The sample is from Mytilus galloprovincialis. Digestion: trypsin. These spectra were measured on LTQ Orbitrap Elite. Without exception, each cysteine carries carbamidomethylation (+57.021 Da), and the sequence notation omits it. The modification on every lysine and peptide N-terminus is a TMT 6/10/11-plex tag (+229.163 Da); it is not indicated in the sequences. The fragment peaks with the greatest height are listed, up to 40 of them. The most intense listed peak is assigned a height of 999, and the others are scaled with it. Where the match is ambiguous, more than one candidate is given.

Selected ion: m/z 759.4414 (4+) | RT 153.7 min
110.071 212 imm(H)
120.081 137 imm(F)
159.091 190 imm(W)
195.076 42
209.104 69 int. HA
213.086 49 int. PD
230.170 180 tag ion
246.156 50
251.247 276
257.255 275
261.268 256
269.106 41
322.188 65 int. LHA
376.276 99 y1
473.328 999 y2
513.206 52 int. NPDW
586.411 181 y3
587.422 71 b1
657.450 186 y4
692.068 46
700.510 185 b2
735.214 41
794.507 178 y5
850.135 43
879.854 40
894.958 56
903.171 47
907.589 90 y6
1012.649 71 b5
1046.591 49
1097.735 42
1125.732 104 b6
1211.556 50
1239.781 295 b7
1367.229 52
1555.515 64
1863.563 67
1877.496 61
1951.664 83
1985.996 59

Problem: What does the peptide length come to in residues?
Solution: The peptide is 20 residues long.

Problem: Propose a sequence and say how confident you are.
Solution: KIPNTINPDWNFTQLHAIPK - 0.99

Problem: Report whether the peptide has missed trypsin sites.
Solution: The count is 1, after K1.

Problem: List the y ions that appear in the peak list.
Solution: y1, y2, y3, y4, y5 and y6.

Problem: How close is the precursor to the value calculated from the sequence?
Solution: m/z (calc) = 759.4416; error = -0.2 ppm.